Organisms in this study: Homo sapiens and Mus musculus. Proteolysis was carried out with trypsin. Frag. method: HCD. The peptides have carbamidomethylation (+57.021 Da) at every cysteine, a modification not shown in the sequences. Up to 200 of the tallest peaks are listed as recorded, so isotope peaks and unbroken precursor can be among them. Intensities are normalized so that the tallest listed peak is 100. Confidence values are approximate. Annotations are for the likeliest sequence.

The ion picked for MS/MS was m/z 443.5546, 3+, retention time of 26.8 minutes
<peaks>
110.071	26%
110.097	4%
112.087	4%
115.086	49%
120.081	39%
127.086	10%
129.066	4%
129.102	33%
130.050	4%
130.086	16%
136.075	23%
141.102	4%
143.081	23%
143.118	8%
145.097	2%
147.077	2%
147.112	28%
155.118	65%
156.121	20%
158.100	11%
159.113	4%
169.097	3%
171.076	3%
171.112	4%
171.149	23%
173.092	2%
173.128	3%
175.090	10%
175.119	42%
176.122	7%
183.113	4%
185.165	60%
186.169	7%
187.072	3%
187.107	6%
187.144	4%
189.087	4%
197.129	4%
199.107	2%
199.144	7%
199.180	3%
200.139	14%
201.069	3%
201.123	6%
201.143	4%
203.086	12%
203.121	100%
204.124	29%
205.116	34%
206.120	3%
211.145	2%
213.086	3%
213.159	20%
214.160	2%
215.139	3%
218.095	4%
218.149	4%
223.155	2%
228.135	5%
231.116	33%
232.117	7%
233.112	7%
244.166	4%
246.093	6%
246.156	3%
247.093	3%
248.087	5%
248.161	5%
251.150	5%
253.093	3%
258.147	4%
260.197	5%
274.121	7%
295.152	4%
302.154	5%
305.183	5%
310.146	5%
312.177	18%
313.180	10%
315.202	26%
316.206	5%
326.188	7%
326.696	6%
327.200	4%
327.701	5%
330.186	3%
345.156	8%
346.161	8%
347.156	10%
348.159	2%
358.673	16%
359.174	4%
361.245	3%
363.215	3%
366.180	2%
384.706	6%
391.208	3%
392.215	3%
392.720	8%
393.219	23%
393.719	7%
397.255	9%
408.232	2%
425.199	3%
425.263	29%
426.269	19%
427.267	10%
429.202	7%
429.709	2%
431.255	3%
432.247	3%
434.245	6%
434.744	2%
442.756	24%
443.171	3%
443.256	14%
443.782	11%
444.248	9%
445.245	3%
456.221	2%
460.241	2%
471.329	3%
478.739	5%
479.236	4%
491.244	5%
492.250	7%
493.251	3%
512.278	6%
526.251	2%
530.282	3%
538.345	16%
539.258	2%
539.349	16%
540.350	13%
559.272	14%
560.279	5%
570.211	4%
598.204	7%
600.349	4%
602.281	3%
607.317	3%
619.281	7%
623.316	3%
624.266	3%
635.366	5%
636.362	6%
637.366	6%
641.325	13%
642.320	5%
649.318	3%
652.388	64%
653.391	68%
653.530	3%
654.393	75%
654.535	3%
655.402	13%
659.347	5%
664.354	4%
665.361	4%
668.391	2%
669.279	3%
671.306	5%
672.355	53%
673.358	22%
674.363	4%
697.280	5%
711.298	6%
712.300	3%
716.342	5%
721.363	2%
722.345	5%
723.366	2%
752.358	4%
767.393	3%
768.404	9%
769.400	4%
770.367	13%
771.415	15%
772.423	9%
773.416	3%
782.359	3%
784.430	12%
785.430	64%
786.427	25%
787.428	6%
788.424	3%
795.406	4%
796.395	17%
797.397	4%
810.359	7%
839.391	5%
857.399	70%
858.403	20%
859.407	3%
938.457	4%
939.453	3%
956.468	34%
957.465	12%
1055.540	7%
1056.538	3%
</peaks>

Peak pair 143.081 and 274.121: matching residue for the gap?
With a residue mass of 131.040, methionine (M) matches the gap of 131.040.

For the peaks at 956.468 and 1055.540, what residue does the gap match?
The step is 99.072; valine (V) has residue mass 99.068 and matches it.

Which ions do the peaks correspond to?
ion	m/z
imm(H)	110.071
a2	115.086
y1-H2O	129.102
y1-NH3	130.086
b2	143.081
y1	147.112
y2	260.197
b3	274.121
y3	397.255
y7²⁺	429.202
y8²⁺	478.739
y8²⁺ iso1	479.236
y4	512.278
y5-H2O	623.316
y5	641.325
y6-H2O	752.358
y6	770.367
y7-H2O	839.391
y7	857.399
y7 iso1	858.403
y7 iso2	859.407
y8-H2O	938.457
y8-H2O iso1	939.453
y8	956.468
y8 iso1	957.465
y9	1055.540
y9 iso1	1056.538

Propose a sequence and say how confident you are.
{"AAMVVSEEDHLK": "99%"}

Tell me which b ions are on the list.
b2 and b3.

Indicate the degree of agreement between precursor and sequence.
We calculate m/z 443.5553, so the error is -1.7 ppm.

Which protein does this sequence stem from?
Ryanodine receptor 2 (Ryr2, E9Q401, Mus musculus), residues 3329 to 3340.